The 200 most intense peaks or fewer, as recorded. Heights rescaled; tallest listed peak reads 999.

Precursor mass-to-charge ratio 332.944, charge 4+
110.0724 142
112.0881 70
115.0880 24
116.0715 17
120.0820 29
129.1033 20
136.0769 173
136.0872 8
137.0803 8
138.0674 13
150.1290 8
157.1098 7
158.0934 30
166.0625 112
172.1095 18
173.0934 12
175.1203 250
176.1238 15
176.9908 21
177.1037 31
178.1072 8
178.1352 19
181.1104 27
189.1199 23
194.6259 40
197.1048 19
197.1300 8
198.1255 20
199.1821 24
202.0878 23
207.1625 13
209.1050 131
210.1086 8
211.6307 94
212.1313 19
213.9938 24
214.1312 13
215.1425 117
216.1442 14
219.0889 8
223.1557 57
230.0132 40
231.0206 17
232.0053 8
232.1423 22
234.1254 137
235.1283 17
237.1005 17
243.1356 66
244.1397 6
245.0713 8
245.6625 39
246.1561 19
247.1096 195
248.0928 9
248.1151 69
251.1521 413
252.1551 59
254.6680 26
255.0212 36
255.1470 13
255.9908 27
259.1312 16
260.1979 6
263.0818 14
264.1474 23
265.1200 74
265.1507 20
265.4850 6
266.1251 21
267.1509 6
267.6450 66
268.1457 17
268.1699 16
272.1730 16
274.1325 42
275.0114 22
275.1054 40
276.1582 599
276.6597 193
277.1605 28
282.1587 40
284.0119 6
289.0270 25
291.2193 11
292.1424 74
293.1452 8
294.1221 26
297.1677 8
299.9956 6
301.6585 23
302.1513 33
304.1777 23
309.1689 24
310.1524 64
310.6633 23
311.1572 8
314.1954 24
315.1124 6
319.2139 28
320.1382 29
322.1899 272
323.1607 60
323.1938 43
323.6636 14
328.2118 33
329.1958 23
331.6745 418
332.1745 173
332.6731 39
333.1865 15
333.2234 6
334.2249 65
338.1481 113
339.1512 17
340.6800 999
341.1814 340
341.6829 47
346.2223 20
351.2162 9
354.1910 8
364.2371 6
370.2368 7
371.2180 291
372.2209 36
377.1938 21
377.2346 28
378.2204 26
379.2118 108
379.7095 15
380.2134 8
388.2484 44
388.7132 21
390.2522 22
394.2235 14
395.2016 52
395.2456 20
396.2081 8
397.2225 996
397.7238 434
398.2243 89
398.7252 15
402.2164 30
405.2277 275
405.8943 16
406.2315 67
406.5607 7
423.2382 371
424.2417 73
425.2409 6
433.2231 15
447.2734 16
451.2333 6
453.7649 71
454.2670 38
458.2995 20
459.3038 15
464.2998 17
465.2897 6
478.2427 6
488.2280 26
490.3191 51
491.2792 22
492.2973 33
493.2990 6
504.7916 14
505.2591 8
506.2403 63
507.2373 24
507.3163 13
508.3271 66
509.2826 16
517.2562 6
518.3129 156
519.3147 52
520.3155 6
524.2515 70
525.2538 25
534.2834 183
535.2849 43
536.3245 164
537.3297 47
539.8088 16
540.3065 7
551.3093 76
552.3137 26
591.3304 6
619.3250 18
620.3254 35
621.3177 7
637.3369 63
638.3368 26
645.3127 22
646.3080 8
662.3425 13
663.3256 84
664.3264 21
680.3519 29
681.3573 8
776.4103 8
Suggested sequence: IHATLLEYGRR [0.99]
Modified residues: none; Formula: C59H97N19O16; Monoisotopic mass: 1327.7361 Da; Matched intensity: 69%; Bond coverage: 9 of 10; Protein: Coiled-coil domain-containing protein 93 (CCDC93, Q567U6); Residues: 198-208; Taxon: Homo sapiens; Neutral mass: 1327.747 Da
Assigned peaks: 340.6800 is y5^2, 397.2225 is y6^2, 276.1582 is y4^2, 397.7238 is y6^2 13C, 251.1521 is b2, 423.2382 is b4, 341.1814 is y5^2 13C, 371.2180 is y3-NH3, 405.2277 is b4-H2O, 322.1899 is b3, 175.1203 is y1, 276.6597 is y4^2 13C, 534.2834 is y4-NH3, 136.0769 is immonium Y, 536.3245 is b5, 518.3129 is b5-H2O, 110.0724 is immonium H, 209.1050 is int(HA), 215.1425 is int(TL), 398.2243 is y6^2 13C2, 663.3256 is y5-NH3, 551.3093 is y4, 292.1424 is int(HAT-H2O), 424.2417 is b4 13C, 453.7649 is y7^2, 112.0881 is immonium R-NH3, 406.2315 is b4-H2O 13C, 267.6450 is y4-NH3^2, 243.1356 is int(LE), 508.3271 is a5, 310.1524 is int(HAT), 506.2403 is int(EYGR), 252.1551 is b2 13C, 223.1557 is a2, 519.3147 is b5-H2O 13C, 341.6829 is y5^2 13C2, 537.3297 is b5 13C, 388.2484 is y3, 535.2849 is y4-NH3 13C, 323.1938 is b3 13C, 194.6259 is y3^2, 454.2670 is y7^2 13C, 372.2209 is y3-NH3 13C, 158.0934 is y1-NH3, 680.3519 is y5, 277.1605 is y4^2 13C2, 181.1104 is int(HA-CO), 552.3137 is y4 13C, 314.1954 is y2-NH3, 304.1777 is b3-H2O, 664.3264 is y5-NH3 13C, 377.1938 is int(YGR), 388.7132 is y6-NH3^2, 395.2456 is a4, 268.1457 is y4-NH3^2 13C, 539.8088 is y9^2, 405.8943 is y10^3, 398.7252 is y6^2 13C3, 176.1238 is y1 13C, 216.1442 is int(TL) 13C, 214.1312 is int(GR), 662.3425 is y5-H2O, 173.0934 is int(AT), 197.1300 is int(TL-H2O), 210.1086 is int(HA) 13C, 137.0803 is immonium Y 13C, 311.1572 is int(HAT) 13C, 293.1452 is int(HAT-H2O) 13C, 776.4103 is y6-NH3, 681.3573 is y5 13C, 157.1098 is y1-H2O, 370.2368 is y3-H2O, 540.3065 is y9^2 13C, 520.3155 is b5-H2O 13C2, 244.1397 is int(LE) 13C, 425.2409 is b4 13C2

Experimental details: Organism(s): Homo sapiens. Digested with trypsin. These are HCD spectra.